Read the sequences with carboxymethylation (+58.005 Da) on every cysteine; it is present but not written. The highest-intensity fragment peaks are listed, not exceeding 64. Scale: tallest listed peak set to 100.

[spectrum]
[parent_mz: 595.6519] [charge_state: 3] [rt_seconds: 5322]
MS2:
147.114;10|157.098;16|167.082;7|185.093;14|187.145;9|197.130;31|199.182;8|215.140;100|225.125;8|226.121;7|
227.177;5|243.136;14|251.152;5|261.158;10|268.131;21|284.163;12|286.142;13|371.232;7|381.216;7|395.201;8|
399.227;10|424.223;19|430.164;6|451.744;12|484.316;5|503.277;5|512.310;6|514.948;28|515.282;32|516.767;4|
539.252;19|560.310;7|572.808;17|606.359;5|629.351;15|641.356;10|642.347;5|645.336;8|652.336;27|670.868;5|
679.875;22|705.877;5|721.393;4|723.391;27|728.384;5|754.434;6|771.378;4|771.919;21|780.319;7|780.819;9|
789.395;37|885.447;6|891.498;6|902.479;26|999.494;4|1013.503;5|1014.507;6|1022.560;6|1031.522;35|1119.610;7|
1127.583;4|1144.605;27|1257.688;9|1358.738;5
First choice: ELPSTLLELHLDYNK
Confidence in the match: 0.99
PTMs: none
Molecular formula: C81H129N19O26
Precursor mass error: -1.0 ppm
Matched intensity: 79%
Backbone bonds with an ion: 13 of 14
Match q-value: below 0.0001
Protein: Asporin (ASPN, A0A8D1VZA0)
Protein positions: 228-242
Organism: Sus scrofa
Observed mass: 1783.934 Da
Stretches of unproven order: E1-L2
Ions assigned: 147.114 y1; 157.098 int PS-CO; 167.082 int PS-H2O; 185.093 int PS; 199.182 int LL-CO; 215.140 a2; 225.125 b2-H2O; 227.177 int LL; 243.136 b2; 251.152 int LH; 261.158 y2; 268.131 int PST-H2O; 286.142 int PST; 395.201 y6 2+; 399.227 int LPST; 424.223 y3; 451.744 y7 2+; 512.310 int PSTLL; 514.948 y13 3+; 515.282 y13 3+ isotope; 539.252 y4; 572.808 y9 2+; 629.351 y10 2+; 641.356 b6; 652.336 y5; 670.868 y11-H2O 2+; 679.875 y11 2+; 723.391 y12 2+; 754.434 b7; 771.378 y6-H2O; 771.919 y13 2+; 789.395 y6; 885.447 y7-NH3; 902.479 y7; 1014.507 y8-NH3; 1031.522 y8; 1127.583 y9-NH3; 1144.605 y9; 1257.688 y10; 1358.738 y11

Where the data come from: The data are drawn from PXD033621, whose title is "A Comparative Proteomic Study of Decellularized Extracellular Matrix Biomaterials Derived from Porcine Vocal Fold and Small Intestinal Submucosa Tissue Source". The material is from Sus scrofa. Sample details: material: vocal fold; treatment: decellularized. The proteins underwent trypsin digestion. The experiment used Orbitrap Fusion as its mass spectrometer.